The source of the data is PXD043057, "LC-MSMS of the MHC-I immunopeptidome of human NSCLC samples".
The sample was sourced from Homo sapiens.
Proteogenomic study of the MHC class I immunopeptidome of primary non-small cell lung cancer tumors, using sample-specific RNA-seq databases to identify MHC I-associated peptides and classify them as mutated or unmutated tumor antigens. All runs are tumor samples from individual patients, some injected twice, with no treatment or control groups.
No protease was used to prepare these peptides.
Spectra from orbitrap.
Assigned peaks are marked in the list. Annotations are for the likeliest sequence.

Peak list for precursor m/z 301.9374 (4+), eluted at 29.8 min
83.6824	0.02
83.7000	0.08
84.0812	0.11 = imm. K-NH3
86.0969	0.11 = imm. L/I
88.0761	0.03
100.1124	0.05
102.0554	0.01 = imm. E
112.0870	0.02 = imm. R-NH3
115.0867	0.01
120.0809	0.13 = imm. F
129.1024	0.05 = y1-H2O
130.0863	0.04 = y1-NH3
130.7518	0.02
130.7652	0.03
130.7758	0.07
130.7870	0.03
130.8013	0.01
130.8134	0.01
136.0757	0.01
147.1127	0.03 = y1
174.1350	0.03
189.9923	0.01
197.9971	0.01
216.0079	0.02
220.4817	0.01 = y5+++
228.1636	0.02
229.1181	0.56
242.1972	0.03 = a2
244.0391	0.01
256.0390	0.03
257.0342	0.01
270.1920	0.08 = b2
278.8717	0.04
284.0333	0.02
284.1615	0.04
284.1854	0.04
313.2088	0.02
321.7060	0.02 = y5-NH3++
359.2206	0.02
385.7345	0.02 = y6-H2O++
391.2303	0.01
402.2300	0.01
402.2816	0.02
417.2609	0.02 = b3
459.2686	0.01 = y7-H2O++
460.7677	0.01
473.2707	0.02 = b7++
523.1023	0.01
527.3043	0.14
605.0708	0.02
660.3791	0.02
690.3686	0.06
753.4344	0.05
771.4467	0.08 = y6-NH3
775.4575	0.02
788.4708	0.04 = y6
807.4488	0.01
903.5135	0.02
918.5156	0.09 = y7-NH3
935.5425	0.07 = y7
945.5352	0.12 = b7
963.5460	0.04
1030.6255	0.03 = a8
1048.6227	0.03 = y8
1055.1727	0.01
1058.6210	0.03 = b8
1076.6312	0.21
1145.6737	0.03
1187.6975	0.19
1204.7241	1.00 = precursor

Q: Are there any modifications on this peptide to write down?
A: No modifications to list.

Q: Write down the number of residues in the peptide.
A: 9 residues long.

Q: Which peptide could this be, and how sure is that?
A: RLFERSRIK (confidence 0.99)

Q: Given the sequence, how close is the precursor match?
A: Referenced to the computed m/z of 301.9373, the error is +0.4 ppm.

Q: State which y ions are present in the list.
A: y1, y5, y6, y7 and y8.

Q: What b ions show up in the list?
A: b2, b3, b7 and b8.